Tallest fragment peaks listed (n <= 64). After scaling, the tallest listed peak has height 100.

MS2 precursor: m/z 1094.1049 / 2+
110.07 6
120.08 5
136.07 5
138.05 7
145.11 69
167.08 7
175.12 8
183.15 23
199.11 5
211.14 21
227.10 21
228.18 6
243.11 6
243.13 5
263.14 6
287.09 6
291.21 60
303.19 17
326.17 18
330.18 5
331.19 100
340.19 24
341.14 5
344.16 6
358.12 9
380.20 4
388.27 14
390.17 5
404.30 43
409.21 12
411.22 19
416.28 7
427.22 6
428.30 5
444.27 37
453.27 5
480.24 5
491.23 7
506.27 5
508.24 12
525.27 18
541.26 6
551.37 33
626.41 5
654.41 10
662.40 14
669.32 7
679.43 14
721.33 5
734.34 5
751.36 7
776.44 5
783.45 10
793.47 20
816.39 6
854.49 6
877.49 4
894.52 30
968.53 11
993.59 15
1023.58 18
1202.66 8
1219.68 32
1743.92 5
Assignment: [iTRAQ4plex]-WLPLEANPEVTNQFLK[iTRAQ4plex]
Probability: 0.99
Calculated monoisotopic mass: 2186.1979 Da; Precursor error: -1.2 ppm; Bond coverage: 13 of 15; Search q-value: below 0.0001; Precursor neutral mass: 2186.195 Da
Assignments:
* 120.08 = Imm-F
* 145.11 = tag ion
* 183.15 = LP-CO internal
* 199.11 = PE-CO internal
* 211.14 = LP internal
* 227.10 = PE internal
* 243.11 = NQ internal
* 243.13 = LE internal
* 291.21 = y1
* 303.19 = a1
* 326.17 = PEV internal
* 331.19 = b1
* 340.19 = PLE internal
* 341.14 = NPE internal
* 344.16 = TNQ internal
* 390.17 = NQF internal
* 404.30 = y2
* 411.22 = PLEA internal
* 416.28 = a2
* 427.22 = PEVT internal
* 444.27 = b2
* 453.27 = LPLE internal
* 491.23 = TNQF internal
* 525.27 = PLEAN internal
* 541.26 = PEVTN internal
* 551.37 = y3
* 626.41 = a4
* 654.41 = b4
* 662.40 = y4-NH3
* 669.32 = PEVTNQ internal
* 679.43 = y4
* 776.44 = y5-NH3
* 783.45 = b5
* 793.47 = y5
* 854.49 = b6
* 877.49 = y6-NH3
* 894.52 = y6
* 968.53 = b7
* 993.59 = y7
* 1202.66 = y9-NH3
* 1219.68 = y9
* 1743.92 = y14

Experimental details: Species: Mus musculus. enzyme=trypsin. These spectra were measured on Q Exactive.